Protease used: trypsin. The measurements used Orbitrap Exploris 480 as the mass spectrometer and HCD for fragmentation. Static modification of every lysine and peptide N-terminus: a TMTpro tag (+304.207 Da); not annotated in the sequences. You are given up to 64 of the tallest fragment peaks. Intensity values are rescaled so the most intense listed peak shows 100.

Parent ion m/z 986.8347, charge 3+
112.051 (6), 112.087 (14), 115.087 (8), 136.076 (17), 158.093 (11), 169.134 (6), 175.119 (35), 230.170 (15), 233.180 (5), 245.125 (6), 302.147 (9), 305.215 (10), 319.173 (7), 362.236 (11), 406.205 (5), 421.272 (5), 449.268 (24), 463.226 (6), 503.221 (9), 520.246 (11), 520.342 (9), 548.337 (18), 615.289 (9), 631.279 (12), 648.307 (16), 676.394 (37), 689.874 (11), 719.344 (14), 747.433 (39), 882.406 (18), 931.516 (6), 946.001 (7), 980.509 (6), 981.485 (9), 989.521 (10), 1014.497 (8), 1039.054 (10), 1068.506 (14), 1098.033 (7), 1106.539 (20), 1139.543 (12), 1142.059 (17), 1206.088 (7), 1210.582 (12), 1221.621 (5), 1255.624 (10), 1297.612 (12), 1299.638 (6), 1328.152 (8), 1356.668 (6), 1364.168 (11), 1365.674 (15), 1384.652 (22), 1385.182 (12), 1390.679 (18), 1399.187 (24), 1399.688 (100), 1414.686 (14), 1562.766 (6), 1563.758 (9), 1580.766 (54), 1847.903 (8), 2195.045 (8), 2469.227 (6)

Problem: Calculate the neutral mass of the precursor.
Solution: Multiplying (m/z − 1.00728) by 3 gives a neutral mass of 2957.482 Da.

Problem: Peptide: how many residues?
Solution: Residue count: 29.

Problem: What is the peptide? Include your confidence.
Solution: GSVQAPSYGARPVSSAASVYAGAGGSGSR - 0.99

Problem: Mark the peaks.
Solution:
1580.766,y18
747.433,b5
676.394,b4
175.119,y1
449.268,b2
1384.652,y16
1106.539,y24++
548.337,b3
882.406,y10
136.076,immonium Y
1142.059,y25++
648.307,y8
1068.506,y12
112.087,immonium R-NH3
719.344,y9
1297.612,y15
631.279,y8-NH3
1139.543,y13
1210.582,y14
520.246,y6
689.874,b11++
362.236,b1
158.093,y1-NH3
989.521,b18++
1255.624,y27++
305.215,whole tag
1039.054,b19++
520.342,a3
503.221,y6-NH3
302.147,y3-NH3
1563.758,y18-H2O isotope
1847.903,y21-NH3
2195.045,y24-NH3
1014.497,y22++
946.001,b17++
1098.033,y24-NH3++
319.173,y3
1206.088,y26++
1562.766,y18-H2O
931.516,b7
245.125,y2-NH3
980.509,b18-H2O++
463.226,y5
421.272,a2
406.205,y4

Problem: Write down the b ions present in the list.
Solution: b1, b2, b3, b4, b5, b7, b11, b17, b18 and b19.